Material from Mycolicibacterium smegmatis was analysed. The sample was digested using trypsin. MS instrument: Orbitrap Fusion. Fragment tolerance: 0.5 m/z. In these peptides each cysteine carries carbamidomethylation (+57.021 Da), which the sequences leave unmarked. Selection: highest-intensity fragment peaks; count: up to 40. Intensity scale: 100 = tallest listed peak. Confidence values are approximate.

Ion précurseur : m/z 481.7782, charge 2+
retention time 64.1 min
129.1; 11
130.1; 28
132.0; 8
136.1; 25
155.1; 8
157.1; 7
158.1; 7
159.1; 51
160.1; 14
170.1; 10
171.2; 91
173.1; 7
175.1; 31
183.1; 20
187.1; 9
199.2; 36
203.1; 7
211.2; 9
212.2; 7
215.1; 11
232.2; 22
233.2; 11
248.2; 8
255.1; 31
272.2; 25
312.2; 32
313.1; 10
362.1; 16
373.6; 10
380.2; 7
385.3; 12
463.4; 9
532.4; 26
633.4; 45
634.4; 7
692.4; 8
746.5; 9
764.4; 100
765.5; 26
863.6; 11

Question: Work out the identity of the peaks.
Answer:
m/z 764.4: y6
m/z 171.2: a2
m/z 633.4: y5
m/z 199.2: b2
m/z 312.2: b3-H2O
m/z 255.1: y2-NH3
m/z 175.1: y1
m/z 765.5: y6+i
m/z 532.4: y4
m/z 272.2: y2
m/z 385.3: y3
m/z 863.6: y7
m/z 746.5: y6-H2O
m/z 157.1: y1-H2O
m/z 634.4: y5+i

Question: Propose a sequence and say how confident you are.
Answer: VVMTFLPR (confidence 99%)